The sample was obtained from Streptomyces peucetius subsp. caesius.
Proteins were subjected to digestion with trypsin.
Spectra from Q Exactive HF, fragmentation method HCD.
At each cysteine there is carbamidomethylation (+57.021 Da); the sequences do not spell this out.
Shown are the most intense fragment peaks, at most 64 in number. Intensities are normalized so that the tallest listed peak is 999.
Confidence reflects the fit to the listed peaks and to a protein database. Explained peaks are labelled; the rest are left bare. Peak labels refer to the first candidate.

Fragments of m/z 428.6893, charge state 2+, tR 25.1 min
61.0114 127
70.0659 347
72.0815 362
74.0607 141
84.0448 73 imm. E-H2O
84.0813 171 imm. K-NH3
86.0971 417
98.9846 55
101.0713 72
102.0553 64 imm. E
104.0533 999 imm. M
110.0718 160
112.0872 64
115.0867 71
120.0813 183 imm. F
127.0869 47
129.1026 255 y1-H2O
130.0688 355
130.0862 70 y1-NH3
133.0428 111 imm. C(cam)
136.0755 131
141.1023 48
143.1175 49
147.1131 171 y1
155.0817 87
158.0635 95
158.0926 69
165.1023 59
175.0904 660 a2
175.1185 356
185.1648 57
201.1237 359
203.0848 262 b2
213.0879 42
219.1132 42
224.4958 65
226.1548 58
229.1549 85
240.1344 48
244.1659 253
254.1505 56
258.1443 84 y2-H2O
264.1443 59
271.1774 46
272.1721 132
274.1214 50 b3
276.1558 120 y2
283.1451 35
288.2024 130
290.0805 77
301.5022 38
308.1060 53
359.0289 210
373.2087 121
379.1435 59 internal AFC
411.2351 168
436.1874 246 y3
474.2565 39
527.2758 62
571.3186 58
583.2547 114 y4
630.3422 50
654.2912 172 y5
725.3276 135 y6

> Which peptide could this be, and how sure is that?
MAAFCEK [99%]